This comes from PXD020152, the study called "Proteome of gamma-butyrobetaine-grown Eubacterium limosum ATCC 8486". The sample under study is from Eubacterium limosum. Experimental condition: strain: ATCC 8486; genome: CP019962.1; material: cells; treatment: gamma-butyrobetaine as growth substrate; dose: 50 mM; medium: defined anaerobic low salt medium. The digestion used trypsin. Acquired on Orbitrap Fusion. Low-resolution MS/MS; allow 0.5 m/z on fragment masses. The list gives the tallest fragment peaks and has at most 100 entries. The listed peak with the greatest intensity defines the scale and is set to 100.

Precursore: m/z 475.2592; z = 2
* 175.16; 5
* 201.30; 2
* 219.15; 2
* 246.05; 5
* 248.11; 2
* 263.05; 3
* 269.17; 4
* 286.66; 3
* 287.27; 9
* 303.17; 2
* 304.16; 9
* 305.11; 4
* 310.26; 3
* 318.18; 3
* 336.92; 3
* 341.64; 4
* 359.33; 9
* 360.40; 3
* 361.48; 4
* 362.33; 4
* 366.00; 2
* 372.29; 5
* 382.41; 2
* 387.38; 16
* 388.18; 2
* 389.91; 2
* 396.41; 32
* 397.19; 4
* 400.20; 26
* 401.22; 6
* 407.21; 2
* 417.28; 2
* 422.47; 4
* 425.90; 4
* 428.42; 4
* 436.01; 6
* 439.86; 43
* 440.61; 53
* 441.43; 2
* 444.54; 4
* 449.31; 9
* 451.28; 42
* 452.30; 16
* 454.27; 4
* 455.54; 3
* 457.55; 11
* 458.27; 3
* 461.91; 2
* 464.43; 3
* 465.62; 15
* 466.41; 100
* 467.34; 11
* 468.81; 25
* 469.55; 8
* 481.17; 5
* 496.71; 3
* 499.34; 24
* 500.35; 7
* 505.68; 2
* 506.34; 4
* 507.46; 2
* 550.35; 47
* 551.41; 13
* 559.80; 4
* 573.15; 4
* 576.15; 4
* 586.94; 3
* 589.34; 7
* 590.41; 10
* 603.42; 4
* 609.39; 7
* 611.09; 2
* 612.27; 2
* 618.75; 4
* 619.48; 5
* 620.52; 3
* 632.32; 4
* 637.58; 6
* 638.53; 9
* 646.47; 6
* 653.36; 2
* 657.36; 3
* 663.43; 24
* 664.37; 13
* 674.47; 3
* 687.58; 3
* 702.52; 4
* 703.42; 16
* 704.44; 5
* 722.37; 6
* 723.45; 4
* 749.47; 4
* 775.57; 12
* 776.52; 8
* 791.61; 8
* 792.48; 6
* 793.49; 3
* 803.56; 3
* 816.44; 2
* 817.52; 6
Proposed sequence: GTQIVFER - 0.99
Mods: none
Formula: C42H68N12O13
Backbone bonds with an ion: 6 of 7
Marked peaks:
mz,ion
175.16,y1
304.16,y2
451.28,y3
550.35,y4
663.43,y5
791.61,y6
396.41,y6++
287.27,b3
400.20,b4
499.34,b5
775.57,b7
387.38,y6-H2O++
269.17,b3-H2O
466.41,parent-H2O++
401.22,b4 13C
452.30,y3 13C
500.35,b5 13C
551.41,y4 13C
664.37,y5 13C